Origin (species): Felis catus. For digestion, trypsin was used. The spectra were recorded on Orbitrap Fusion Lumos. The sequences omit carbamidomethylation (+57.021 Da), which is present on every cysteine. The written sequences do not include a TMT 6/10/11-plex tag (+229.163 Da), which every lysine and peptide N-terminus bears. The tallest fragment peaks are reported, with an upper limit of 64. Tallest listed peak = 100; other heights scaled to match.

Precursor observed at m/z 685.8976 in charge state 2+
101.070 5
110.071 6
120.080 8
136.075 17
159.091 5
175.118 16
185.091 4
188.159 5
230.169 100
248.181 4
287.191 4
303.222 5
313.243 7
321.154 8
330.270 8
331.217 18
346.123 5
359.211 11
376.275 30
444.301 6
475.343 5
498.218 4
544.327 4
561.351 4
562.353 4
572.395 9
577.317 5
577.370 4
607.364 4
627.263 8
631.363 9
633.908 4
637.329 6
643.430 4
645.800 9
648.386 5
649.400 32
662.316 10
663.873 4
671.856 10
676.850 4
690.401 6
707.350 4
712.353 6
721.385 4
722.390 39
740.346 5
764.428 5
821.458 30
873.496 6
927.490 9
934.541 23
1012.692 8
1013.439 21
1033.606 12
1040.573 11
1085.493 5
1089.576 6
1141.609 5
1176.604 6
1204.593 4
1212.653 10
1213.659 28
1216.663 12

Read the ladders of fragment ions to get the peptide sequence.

The neutral mass of the precursor (m/z 685.8976, 2+) is 1369.781 Da.

y ions in order from the C-terminus, measured from water plus a proton (19.018):
y1 175.118: +156.100 = R
y? 649.400: +474.282 = an unassigned stretch
y? 764.428: +115.028 = D
y? 927.490: +163.062 = Y
y? 1040.573: +113.083 = L/I
Spacing between the final y ion and MH+: 330.21 = T with the terminal +229.16

b series (read from the N-terminus; start 1.007, a proton):
b1 331.217: +330.210 = T with the terminal +229.16
b2 444.301: +113.084 = L/I
b3 607.364: +163.063 = Y
b4 722.390: +115.026 = D
b5 821.458: +99.068 = V
b6 934.541: +113.083 = L/I
b7 1033.606: +99.065 = V
From the last b ion to the whole peptide (MH+, less water): 319.17 = a gap (could be R + Y, in either order)

Across the two ladders, b 1033.606 to the complement of y 175.118: 163.07 = Y

Matched to TLYDVIVYR, 1369.781 Da calc. The ladders do not distinguish L from I.

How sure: secure
Peaks accounted for:
  136.075 immonium Y
  175.118 y1
  230.169 whole tag
  303.222 a1
  321.154 y2-17
  331.217 b1
  444.301 b2
  607.364 b3
  649.400 y5
  722.390 b4
  764.428 y6
  821.458 b5
  927.490 y7
  934.541 b6
  1033.606 b7
  1040.573 y8